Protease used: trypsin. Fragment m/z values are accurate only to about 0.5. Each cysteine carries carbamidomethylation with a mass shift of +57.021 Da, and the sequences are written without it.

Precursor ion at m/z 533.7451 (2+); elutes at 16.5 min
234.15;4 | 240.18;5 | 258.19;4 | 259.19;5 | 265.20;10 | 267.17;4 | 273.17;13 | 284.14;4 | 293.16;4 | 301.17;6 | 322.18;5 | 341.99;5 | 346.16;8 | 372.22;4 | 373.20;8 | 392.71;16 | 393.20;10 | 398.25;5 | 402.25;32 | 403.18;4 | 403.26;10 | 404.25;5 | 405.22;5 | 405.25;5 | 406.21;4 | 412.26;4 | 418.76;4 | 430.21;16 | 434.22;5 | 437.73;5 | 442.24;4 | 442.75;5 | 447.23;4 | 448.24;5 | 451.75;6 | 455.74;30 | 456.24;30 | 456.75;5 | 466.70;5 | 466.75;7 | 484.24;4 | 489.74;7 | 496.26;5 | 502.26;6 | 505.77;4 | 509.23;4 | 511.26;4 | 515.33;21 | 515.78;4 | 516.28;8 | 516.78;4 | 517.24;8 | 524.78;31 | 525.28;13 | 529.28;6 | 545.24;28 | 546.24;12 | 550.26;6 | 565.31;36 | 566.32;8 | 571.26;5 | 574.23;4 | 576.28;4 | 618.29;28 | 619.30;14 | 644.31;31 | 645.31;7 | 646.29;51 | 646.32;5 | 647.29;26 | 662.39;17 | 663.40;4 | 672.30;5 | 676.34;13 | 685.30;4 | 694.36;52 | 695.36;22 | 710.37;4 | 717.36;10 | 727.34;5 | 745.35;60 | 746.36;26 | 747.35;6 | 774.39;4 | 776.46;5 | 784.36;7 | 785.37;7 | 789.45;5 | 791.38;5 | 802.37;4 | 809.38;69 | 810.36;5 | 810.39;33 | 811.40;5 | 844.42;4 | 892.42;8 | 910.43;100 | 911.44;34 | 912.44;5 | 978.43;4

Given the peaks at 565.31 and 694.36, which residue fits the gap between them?
The gap is 129.05, which matches glutamate (E), residue mass 129.04.

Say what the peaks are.
b(3)-H2O+: 240.18
b(3)+: 258.19
y(2)+: 265.20
b(4)+: 373.20
y(3)+: 402.25
y(3)+ M+1: 403.18
y(7)++: 455.74
b(5)-H2O+: 484.24
b(5)+: 502.26
precursor-H2O++: 524.78
y(4)+: 565.31
y(4)+ M+1: 566.32
y(5)-H2O+: 676.34
y(5)+: 694.36
y(5)+ M+1: 695.36
b(7)-H2O+: 784.36
y(6)-H2O+: 791.38
b(7)+: 802.37
y(6)+: 809.38
y(6)+ M+1: 810.36
y(7)-H2O+: 892.42
y(7)+: 910.43
y(7)+ M+1: 911.44

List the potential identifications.
GVTDEYHVF [0.99]

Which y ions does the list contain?
y2, y3, y4, y5, y6 and y7.

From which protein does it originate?
Monoglyceride lipase (YJU3, P28321), residues 88 to 96.